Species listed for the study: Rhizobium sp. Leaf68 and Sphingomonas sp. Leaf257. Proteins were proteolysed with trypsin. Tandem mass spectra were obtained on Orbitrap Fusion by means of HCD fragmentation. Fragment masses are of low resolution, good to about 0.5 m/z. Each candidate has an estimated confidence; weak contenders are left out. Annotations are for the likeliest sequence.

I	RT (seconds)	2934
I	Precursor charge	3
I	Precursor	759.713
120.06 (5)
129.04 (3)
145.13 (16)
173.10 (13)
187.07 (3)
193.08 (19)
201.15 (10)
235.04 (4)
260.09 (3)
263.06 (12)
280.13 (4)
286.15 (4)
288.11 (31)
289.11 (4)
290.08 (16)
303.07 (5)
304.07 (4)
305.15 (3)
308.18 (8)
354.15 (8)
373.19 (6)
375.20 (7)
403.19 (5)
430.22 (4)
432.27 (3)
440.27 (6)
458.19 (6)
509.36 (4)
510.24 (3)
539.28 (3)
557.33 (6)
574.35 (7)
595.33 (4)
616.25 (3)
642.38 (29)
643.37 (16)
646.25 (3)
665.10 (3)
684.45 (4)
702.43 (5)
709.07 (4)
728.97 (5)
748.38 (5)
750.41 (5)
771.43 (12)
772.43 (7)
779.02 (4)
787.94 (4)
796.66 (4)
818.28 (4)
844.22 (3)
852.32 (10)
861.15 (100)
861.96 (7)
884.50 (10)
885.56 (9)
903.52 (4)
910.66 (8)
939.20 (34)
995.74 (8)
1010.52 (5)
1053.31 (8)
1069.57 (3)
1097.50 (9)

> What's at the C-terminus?
It is lysine (K).

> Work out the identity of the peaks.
[(120.06, "imm F"), (145.13, "a2+"), (173.10, "b2+"), (201.15, "y2-NH3+ or b4++"), (260.09, "a3+"), (288.11, "b3+"), (440.27, "b5-H2O+"), (458.19, "b5+"), (509.36, "y5+"), (539.28, "b6-H2O+"), (557.33, "b6+"), (646.25, "y6+"), (684.45, "y12++"), (748.38, "y13++"), (852.32, "y15-H2O++ or y15-NH3++"), (861.15, "y15++"), (903.52, "y8+"), (939.20, "y17++"), (995.74, "y18++"), (1053.31, "y19++")]

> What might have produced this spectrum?
TADIGVPQQYSVDRTHGFSAK
Confidence: 99%
Other contenders: -